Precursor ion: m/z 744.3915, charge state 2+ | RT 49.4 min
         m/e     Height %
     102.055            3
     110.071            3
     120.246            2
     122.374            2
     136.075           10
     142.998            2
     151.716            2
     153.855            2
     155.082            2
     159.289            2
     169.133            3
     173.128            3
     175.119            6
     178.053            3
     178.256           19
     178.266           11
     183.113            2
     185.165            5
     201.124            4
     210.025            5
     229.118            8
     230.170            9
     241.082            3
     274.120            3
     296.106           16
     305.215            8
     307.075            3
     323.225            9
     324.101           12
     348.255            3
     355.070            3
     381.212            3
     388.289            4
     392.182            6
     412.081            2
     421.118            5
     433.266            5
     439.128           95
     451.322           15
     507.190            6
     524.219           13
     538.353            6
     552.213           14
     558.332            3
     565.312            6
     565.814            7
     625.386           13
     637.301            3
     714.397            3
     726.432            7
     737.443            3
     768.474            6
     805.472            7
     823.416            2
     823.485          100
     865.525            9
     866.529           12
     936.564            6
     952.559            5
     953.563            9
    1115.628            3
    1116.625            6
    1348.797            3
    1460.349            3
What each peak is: 451.322 [y1 +K[TMTpro]]; 538.353 [y2 +S]; 625.386 [y3 +S]; 726.432 [y4 +T]; 823.485 [y5 +P]; 936.564 [y6 +I]; 324.101 [b2 +C[Carbamidomethyl]Y]; 439.128 [b3 +D]; 552.213 [b4 +L]; 805.472 [y5-H2O]; 421.118 [b3-H2O]; 296.106 [a2]; 524.219 [a4]; 201.124 [int DL-CO]; 229.118 [int DL]; 392.182 [int YDL]; 136.075 [immonium Y]; 305.215 [whole tag]
Hits:
* C[Carbamidomethyl]YDLIPTSSK[TMTpro] (99%)
Chemical formula: C59[13C]7H107N13[15N]2O21S; Monoisotopic mass: 1486.7662 Da; Error: +1.5 ppm; Explained intensity: 62%; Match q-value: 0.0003; Observed mass: 1486.768 Da

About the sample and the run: Source species: Mus musculus. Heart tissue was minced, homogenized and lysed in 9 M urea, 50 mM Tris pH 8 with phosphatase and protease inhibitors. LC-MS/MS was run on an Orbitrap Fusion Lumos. Sample conditions: material: heart. The enzyme used for digestion was trypsin. Tandem mass spectra were obtained on Orbitrap Fusion Lumos by means of HCD fragmentation.